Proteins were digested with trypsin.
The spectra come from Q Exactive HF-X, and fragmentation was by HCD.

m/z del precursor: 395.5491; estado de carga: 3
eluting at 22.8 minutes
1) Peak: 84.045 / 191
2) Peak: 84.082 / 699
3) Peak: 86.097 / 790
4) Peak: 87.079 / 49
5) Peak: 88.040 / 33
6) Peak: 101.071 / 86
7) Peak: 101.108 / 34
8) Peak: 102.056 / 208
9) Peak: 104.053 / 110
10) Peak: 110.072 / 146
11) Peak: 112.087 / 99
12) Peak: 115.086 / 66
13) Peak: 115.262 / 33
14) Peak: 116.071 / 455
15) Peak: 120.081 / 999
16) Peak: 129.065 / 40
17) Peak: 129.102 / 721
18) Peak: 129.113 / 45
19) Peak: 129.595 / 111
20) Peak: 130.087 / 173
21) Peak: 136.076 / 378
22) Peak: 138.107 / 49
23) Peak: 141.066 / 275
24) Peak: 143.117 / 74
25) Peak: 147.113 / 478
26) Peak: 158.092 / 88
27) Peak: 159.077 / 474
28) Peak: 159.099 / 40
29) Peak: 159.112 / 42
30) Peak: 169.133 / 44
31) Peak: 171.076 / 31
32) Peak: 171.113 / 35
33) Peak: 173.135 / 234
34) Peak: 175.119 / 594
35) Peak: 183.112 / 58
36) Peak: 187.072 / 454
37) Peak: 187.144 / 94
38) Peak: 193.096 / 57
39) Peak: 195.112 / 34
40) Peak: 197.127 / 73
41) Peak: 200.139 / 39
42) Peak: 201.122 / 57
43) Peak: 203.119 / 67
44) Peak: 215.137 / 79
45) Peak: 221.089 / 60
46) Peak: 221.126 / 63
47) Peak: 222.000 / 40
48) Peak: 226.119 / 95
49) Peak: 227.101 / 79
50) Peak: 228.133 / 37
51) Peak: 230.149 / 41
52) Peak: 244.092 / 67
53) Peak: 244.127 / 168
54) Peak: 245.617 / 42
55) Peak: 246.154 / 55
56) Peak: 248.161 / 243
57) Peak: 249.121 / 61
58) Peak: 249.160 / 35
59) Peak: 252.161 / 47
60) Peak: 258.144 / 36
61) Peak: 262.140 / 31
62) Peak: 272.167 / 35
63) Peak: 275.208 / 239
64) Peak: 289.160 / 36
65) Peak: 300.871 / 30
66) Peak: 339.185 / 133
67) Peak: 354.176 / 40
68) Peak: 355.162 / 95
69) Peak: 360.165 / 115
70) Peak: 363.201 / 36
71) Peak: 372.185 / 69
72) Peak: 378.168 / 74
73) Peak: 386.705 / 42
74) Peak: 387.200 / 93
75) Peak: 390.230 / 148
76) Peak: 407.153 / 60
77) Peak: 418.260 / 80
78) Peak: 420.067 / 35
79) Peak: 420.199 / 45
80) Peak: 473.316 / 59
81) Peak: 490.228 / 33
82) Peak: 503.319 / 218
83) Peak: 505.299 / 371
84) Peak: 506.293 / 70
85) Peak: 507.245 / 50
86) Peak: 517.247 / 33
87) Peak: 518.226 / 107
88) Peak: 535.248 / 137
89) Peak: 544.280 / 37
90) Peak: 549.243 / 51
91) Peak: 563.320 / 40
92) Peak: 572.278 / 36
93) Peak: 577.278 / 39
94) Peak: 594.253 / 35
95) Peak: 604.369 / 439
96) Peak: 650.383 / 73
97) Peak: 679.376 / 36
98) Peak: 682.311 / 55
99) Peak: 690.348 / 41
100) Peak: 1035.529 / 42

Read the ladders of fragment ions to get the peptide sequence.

Precursor m/z = 395.5491, charge = 3+, neutral mass = 1183.625 Da.

The y-ion series, read from the C-terminus, with a start of 19.018 (water plus a proton):
y1 147.113: +128.095 = K
y2 275.208: +128.095 = K
y3 390.230: +115.022 = D
y4 503.319: +113.089 = L/I
y5 650.383: +147.064 = F
End of the y ladder to MH+: 534.25 = an unread stretch

Reading the b ions from the N-terminus, with a proton (1.007) as the start:
b2 244.127: +243.120 = a mass that would fit D + K, or G + W, or R + S
b3 372.185: +128.058 = Q
b4 535.248: +163.063 = Y
b5 682.311: +147.063 = F

The steps fix [243.120 Da]QYFLDKK, where a mass stands for residues that they leave open. Any L could be I.

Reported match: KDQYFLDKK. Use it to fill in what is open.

KD weighs 243.122, for the gap of 243.120.
Its calculated mass is 1183.624 Da, and the precursor gives 1183.625.

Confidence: firm
Peaks accounted for:
| m/z | ion |
|---|---|
| 84.045 | imm Q-NH3 |
| 84.082 | imm K-NH3 |
| 86.097 | imm L/I |
| 88.040 | imm D |
| 101.071 | imm Q |
| 101.108 | a1 |
| 120.081 | imm F |
| 129.102 | y1-H2O |
| 129.595 | y2-NH3(2+) |
| 130.087 | y1-NH3 |
| 136.076 | imm Y |
| 138.107 | y2(2+) |
| 147.113 | y1 |
| 226.119 | b2-H2O |
| 227.101 | b2-NH3 |
| 244.127 | b2 |
| 252.161 | y4(2+) |
| 275.208 | y2 |
| 354.176 | b3-H2O |
| 355.162 | b3-NH3 |
| 372.185 | b3 |
| 390.230 | y3 |
| 407.153 | internal-DQY |
| 503.319 | y4 |
| 517.247 | b4-H2O |
| 518.226 | b4-NH3 |
| 535.248 | b4 |
| 650.383 | y5 |
| 682.311 | b5 |